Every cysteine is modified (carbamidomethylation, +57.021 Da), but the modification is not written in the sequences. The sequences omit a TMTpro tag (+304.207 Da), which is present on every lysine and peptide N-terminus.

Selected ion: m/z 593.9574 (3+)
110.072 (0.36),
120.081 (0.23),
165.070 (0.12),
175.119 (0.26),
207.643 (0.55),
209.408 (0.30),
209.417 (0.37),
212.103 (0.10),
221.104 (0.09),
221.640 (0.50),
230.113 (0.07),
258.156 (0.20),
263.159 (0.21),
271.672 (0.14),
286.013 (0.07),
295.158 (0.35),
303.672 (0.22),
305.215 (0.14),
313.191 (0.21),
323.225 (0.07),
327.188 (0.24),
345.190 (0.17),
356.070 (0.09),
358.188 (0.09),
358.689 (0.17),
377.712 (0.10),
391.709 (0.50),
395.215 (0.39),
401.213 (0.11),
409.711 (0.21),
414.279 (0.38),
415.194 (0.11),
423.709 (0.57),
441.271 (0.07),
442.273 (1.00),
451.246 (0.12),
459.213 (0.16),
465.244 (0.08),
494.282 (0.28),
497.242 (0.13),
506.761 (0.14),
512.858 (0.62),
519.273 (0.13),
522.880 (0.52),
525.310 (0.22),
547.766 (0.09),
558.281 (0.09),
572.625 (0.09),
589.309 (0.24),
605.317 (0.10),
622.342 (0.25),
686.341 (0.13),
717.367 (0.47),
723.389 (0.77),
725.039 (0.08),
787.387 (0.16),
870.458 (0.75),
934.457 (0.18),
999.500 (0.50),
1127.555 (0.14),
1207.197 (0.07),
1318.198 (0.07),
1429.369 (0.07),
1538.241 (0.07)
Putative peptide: HM[+15.9949]QEFTQVHM[+15.9949]R
How sure: almost certain
Close rivals: none close
Calculated mass: 1778.8517 Da
Precursor mass error: -0.7 ppm
Cleavages seen: 9 of 10
Protein match: TNF receptor-associated factor (TRAF6, A0A9F2R3B6)
Taxon: Python bivittatus
Ion assignments:
110.072 (0.36) "imm(H)",
120.081 (0.23) "imm(F)",
165.070 (0.12) "?",
175.119 (0.26) "y1",
207.643 (0.55) "?",
209.408 (0.30) "?",
209.417 (0.37) "?",
212.103 (0.10) "?",
221.104 (0.09) "?",
221.640 (0.50) "b1^2",
230.113 (0.07) "y3^2",
258.156 (0.20) "y2-CH4SO",
263.159 (0.21) "?",
271.672 (0.14) "?",
286.013 (0.07) "?",
295.158 (0.35) "b2^2",
303.672 (0.22) "?",
305.215 (0.14) "tag ion",
313.191 (0.21) "?",
323.225 (0.07) "?",
327.188 (0.24) "?",
345.190 (0.17) "?",
356.070 (0.09) "?",
358.188 (0.09) "?",
358.689 (0.17) "?",
377.712 (0.10) "?",
391.709 (0.50) "?",
395.215 (0.39) "y3-CH4SO",
401.213 (0.11) "?",
409.711 (0.21) "?",
414.279 (0.38) "a1",
415.194 (0.11) "b4-NH3^2",
423.709 (0.57) "b4^2",
441.271 (0.07) "?",
442.273 (1.00) "b1",
451.246 (0.12) "?",
459.213 (0.16) "y3",
465.244 (0.08) "?",
494.282 (0.28) "y4-CH4SO",
497.242 (0.13) "b5^2",
506.761 (0.14) "?",
512.858 (0.62) "?",
519.273 (0.13) "?",
522.880 (0.52) "?",
525.310 (0.22) "b2-CH4SO",
547.766 (0.09) "b6^2",
558.281 (0.09) "y4",
572.625 (0.09) "precursor-CH4SO^3",
589.309 (0.24) "b2",
605.317 (0.10) "?",
622.342 (0.25) "y5-CH4SO",
686.341 (0.13) "y5",
717.367 (0.47) "b3",
723.389 (0.77) "y6-CH4SO",
725.039 (0.08) "?",
787.387 (0.16) "y6",
870.458 (0.75) "y7-CH4SO",
934.457 (0.18) "y7",
999.500 (0.50) "y8-CH4SO",
1127.555 (0.14) "y9-CH4SO",
1207.197 (0.07) "?",
1318.198 (0.07) "?",
1429.369 (0.07) "?",
1538.241 (0.07) "?"

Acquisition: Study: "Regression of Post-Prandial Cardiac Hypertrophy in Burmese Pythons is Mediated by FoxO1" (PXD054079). This sample is of Python bivittatus origin. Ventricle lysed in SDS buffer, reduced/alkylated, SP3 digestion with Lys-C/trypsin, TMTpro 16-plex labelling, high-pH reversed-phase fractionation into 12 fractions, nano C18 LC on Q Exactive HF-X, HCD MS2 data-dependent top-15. The sample: material: heart ventricle tissue; mixed: pooled feeding timepoints (TMT multiplex). Digestion protease: trypsin. Source instrument: Q Exactive HF-X. Fragment peaks have been charge-reduced to 1+ wherever their charge could be determined.